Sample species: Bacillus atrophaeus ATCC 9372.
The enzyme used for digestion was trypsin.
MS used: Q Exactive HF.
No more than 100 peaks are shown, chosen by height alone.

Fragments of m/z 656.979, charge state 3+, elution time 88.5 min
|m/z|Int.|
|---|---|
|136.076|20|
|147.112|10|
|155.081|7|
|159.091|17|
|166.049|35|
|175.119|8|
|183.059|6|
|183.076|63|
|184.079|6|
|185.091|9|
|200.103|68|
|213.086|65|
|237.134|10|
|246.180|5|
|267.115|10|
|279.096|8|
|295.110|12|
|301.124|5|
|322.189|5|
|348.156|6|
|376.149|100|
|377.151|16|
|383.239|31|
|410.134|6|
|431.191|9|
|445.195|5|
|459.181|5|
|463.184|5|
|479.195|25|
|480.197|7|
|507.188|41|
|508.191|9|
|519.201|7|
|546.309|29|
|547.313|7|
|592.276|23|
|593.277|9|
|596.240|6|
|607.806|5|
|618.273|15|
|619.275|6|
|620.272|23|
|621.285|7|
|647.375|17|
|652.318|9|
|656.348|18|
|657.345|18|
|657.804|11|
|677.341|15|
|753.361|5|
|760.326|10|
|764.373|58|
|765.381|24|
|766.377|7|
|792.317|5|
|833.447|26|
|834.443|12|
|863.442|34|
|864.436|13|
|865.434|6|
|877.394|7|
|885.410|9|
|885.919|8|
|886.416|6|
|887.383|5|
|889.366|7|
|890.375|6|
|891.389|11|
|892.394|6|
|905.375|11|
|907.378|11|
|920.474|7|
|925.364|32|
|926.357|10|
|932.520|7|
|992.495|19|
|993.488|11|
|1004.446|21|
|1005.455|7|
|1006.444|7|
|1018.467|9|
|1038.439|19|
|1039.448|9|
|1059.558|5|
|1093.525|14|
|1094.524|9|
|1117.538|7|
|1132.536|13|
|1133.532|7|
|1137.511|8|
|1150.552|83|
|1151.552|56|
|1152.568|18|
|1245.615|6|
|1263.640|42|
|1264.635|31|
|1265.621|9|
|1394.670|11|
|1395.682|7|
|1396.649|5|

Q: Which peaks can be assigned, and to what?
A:
- y1 +K, 147.112
- y2 +V, 246.180
- y3 +H, 383.239
- y5 +MY, 677.341
- y6 +S, 764.373
- y7 +V, 863.442
- y9 +TE, 1093.525
- y10 +G, 1150.552
- y11 +L, 1263.640
- y12 +M, 1394.670
- y15++ +PDY, 885.410
- b2 +AQ, 200.103
- y10-H2O, 1132.536
- y11-H2O, 1245.615
- b2-NH3, 183.076
- int. PDY, 376.149
- int. DYM, 410.134
- int. PDYM, 507.188
- int. SMYH, 519.201
- int. PDYML, 620.272
- imm Y, 136.076
- b2-NH3 isotope, 184.079
- int. PDY isotope, 377.151
- int. PDYM isotope, 508.191
- y6 isotope, 765.381
- y15++ isotope, 885.919
- y15++ 2nd isotope, 886.416
- y9 isotope, 1094.524
- y10-H2O isotope, 1133.532
- y10 isotope, 1151.552
- y11 isotope, 1264.635
- y12 isotope, 1395.682

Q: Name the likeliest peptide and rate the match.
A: AQPDYMLGTEVSMYHVK (0.99)
Probably co-isolated: SGNAHEVDDIVWTTAGGIK (3+, m/z 657.33): b6 596.240, y8 833.447, b9 925.364, y9 932.520, b10 1038.439, b11 1137.511